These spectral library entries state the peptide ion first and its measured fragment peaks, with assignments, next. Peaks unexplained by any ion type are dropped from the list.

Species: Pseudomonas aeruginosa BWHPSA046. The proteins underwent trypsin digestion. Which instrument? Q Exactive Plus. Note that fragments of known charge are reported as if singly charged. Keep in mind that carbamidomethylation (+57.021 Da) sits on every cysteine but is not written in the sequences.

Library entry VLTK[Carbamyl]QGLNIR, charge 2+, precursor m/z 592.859
84.045=26 [Q-NH3 immonium]
86.097=233 [L/I immonium]
101.071=38 [Q immonium]
175.119=112 [y1]
185.165=636 [a2]
213.159=390 [b2]
215.139=32 [int LT]
228.134=48 [int LN]
273.155=84 [int TK[Carbamyl]]
288.202=44 [y2]
296.196=36 [b3-H2O]
314.206=66 [b3]
401.214=28 [int TK[Carbamyl]Q]
402.246=109 [y3]
467.295=21 [b4-H2O]
477.777=16 [y8-H2O++]
515.330=61 [y4]
534.321=24 [y9-H2O++]
572.351=766 [y5]
583.856=30 [precursor-H2O++]
584.348=27 [precursor-NH3++]
683.383=112 [y6-NH3]
700.409=999 [y6]
854.483=174 [y7-NH3]
871.509=217 [y7]
955.530=493 [y8-NH3]
972.556=569 [y8]
1068.618=33 [y9-NH3]
1085.646=36 [y9]
Reliability: 90%

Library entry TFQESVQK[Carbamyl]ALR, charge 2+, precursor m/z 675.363
101.071=584 [Q immonium]
102.056=87 [E immonium]
120.081=646 [F immonium]
175.119=532 [y1]
221.128=999 [a2]
249.123=285 [b2]
288.203=102 [y2]
356.229=129 [int K[Carbamyl]AL]
359.241=147 [y3]
377.182=98 [b3]
530.345=71 [y4]
542.297=225 [y9-H2O++]
757.469=148 [y6]
844.502=483 [y7]
973.537=556 [y8]
1084.567=177 [y9-NH3]
1101.607=234 [y9]
Reliability: 90%

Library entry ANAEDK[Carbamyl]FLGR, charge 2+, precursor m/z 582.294
86.097=683 [L/I immonium]
120.082=165 [F immonium]
158.093=170 [a2]
175.119=381 [y1]
186.087=999 [b2]
201.087=116 [int AE]
232.140=459 [y2]
240.098=115 [b3-NH3]
257.123=214 [b3]
345.224=232 [y3]
492.292=505 [y4]
538.260=106 [y9-NH3++]
646.363=136 [y5-NH3]
663.391=168 [y5]
761.393=437 [y6-NH3]
778.422=334 [y6]
890.432=254 [y7-NH3]
907.456=228 [y7]
961.477=278 [y8-NH3]
978.498=248 [y8]
Reliability: 90%